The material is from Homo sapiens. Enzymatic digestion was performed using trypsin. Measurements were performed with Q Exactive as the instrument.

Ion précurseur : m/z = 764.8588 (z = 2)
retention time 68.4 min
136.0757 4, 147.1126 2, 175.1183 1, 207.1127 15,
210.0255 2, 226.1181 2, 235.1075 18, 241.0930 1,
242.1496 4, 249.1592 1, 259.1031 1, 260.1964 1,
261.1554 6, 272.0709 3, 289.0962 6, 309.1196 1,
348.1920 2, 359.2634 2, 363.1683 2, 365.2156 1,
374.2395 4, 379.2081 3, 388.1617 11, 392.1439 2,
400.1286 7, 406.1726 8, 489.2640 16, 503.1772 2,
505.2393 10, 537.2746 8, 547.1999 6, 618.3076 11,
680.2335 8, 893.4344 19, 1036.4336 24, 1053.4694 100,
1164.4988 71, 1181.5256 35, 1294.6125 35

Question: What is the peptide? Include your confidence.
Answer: AYIQC(+57.02)QFEDLNK
Assignment confidence: 0.99

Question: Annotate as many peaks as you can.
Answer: 136.0757 [Imm-Y], 147.1126 [y1], 207.1127 [a2], 235.1075 [b2], 242.1496 [int. IQ], 261.1554 [y2], 289.0962 [int. QC(+57.02)], 348.1920 [b3], 374.2395 [y3], 392.1439 [int. FED], 489.2640 [y4], 618.3076 [y5], 893.4344 [y7], 1036.4336 [y8-NH3], 1053.4694 [y8], 1164.4988 [y9-NH3], 1181.5256 [y9], 1294.6125 [y10]

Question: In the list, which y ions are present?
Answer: y1, y2, y3, y4, y5, y7, y8, y9 and y10.

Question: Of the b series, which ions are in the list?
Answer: b2 and b3.

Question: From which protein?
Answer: Guanine nucleotide-binding protein G(i) subunit alpha-1 (GNAI1, P63096), residues 301 to 312.